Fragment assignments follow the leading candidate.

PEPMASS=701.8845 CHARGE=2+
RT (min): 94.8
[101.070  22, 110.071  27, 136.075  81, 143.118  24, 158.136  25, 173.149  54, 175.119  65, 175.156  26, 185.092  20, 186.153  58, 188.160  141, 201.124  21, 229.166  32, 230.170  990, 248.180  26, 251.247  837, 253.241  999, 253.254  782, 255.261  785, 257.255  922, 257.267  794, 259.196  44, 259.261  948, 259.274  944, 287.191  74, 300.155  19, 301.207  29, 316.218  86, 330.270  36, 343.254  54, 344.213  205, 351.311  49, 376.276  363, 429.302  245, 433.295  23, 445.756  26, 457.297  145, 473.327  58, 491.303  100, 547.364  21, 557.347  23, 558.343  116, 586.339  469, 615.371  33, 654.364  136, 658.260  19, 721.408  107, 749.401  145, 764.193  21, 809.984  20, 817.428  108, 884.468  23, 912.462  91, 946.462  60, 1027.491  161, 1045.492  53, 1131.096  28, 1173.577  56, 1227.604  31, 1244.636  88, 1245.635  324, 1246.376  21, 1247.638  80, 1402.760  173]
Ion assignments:
* 376.276 = y1 +K[TMT6plex]
* 491.303 = y2 +D
* 654.364 = y3 +Y
* 817.428 = y4 +Y
* 946.462 = y5 +E
* 287.191 = b1 +[TMT6plex]-G
* 344.213 = b2 +G
* 457.297 = b3 +I
* 586.339 = b4 +E
* 749.401 = b5 +Y
* 912.462 = b6 +Y
* 1027.491 = b7 +D
* 259.196 = a1
* 316.218 = a2
* 429.302 = a3
* 558.343 = a4
* 721.408 = a5
* 884.468 = a6
* 1402.760 = precursor
* 136.075 = Imm-Y
* 230.170 = tag ion
Proposed peptide: [TMT6plex]-GGIEYYDK[TMT6plex] (0.99)
Modifications: a TMT 6/10/11-plex tag on the N-terminus and a TMT 6/10/11-plex tag on K8 | Organism: Mytilus galloprovincialis | Precursor neutral mass: 1401.754 Da | Stretches of unproven order: none

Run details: Sample: Mytilus galloprovincialis. The study tests how two cryoprotectants, dimethyl sulfoxide and ethylene glycol, affect Mediterranean mussel oocytes, either alone with flash freezing or followed by monitored slow freezing, against seawater controls. Oocytes from four females were split into five treatments. The 20 samples were TMT-labelled and pooled, so each run holds a mix of conditions. The sample: material: oocytes; multiplexed conditions: seawater control, DMSO 1.5 M, ethylene glycol 1.5 M, each cryoprotectant with flash freezing or monitored slow freezing; fraction: 3. Digestion: trypsin. The instrument used was LTQ Orbitrap Elite.